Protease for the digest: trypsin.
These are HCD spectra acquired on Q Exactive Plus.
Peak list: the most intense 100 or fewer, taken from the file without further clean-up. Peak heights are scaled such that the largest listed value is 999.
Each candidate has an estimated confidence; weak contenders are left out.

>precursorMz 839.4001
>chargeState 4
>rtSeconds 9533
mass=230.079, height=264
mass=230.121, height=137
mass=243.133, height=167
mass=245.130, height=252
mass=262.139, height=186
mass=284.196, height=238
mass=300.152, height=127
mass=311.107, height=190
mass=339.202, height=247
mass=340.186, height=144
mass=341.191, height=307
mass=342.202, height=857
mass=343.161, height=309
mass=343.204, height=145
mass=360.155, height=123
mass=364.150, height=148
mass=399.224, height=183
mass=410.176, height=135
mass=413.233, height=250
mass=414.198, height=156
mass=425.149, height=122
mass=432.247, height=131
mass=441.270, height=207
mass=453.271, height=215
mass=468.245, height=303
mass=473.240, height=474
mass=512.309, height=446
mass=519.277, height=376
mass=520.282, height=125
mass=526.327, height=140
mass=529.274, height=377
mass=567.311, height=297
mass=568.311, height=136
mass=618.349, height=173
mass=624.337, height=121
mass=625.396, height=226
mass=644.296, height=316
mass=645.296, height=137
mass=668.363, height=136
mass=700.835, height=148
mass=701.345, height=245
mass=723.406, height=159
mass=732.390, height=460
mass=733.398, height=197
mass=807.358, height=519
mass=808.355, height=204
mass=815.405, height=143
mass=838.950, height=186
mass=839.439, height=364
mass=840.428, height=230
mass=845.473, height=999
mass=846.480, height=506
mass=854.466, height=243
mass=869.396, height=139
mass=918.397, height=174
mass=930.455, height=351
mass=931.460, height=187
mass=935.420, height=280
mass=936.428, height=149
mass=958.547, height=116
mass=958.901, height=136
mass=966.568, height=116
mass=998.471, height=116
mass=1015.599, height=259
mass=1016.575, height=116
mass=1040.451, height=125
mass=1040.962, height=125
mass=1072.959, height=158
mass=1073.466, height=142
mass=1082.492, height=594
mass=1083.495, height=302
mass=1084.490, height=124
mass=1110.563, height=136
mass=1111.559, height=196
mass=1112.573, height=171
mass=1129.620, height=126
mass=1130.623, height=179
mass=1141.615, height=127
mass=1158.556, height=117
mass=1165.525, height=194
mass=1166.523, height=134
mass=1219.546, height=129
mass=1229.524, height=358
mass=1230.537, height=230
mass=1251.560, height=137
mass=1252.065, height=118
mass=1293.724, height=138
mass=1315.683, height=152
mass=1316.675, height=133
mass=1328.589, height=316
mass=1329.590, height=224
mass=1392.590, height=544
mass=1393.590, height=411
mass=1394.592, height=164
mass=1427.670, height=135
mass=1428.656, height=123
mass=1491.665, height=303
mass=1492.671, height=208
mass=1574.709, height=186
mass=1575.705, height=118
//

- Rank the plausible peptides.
  VEIVAINDPFIDLNYM(ox)VYM(ox)FQYDSTHGK, probability 0.99

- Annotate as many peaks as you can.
  341.191: y3, 529.274: y5, 644.296: y6, 807.358: y7, 935.420: y8, 1082.492: y9, 1229.524: y10, 1392.590: y11, 1491.665: y12, 342.202: b3, 441.270: b4, 512.309: b5, 625.396: b6, 854.466: b8, 918.397: y8-NH3, 1165.525: y10-CH4SO, 1328.589: y11-CH4SO, 284.196: internal-IVA, 343.161: internal-IND, 360.155: internal-DPF, 410.176: internal-YM(ox)V, 414.198: internal-AIND, 425.149: internal-NYM(ox), 473.240: internal-DPFI, 343.204: b3 isotope, 645.296: y6 isotope, 808.355: y7 isotope, 936.428: y8 isotope, 1083.495: y9 isotope, 1084.490: y9 2nd isotope, 1166.523: y10-CH4SO isotope, 1230.537: y10 isotope, 1329.590: y11-CH4SO isotope, 1393.590: y11 isotope, 1394.592: y11 2nd isotope, 1492.671: y12 isotope